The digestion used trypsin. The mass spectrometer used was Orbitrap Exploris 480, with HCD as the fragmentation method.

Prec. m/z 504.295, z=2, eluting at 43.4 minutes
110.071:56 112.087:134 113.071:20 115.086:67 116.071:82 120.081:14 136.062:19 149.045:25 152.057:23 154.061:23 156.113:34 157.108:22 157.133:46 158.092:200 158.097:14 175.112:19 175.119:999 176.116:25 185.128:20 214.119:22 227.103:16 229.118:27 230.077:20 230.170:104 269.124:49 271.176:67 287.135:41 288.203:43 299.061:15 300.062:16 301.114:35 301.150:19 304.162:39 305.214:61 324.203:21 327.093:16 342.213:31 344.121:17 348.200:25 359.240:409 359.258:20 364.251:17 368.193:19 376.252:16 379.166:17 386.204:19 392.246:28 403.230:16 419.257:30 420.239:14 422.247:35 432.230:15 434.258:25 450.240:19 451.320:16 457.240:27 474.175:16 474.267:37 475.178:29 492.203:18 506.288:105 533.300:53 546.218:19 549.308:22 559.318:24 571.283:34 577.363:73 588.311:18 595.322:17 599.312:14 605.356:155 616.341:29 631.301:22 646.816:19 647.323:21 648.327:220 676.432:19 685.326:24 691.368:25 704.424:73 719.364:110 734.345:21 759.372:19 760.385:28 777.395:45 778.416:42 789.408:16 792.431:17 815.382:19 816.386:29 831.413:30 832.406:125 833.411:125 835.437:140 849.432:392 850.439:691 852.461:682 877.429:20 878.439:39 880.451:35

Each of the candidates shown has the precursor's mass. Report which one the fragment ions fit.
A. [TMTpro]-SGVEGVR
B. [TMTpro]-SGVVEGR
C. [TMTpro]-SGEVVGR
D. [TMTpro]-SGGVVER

D - [TMTpro]-SGGVVER. Compare the matched b and y ions: 4 for A, 4 for B, 4 for C and 9 for D.

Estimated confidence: 0.99
Peaks accounted for:
  175.119 y1
  304.162 y2
  403.230 y3
  559.318 y5
  616.341 y6
  392.246 b1
  506.288 b3
  605.356 b4
  704.424 b5
  157.108 y1-H2O
  158.092 y1-NH3
  287.135 y2-NH3
  386.204 y3-NH3
  599.312 y6-NH3
  364.251 a1
  577.363 a4
  676.432 a5
  214.119 int(GGV)
  112.087 immonium R-NH3
  305.214 tag ion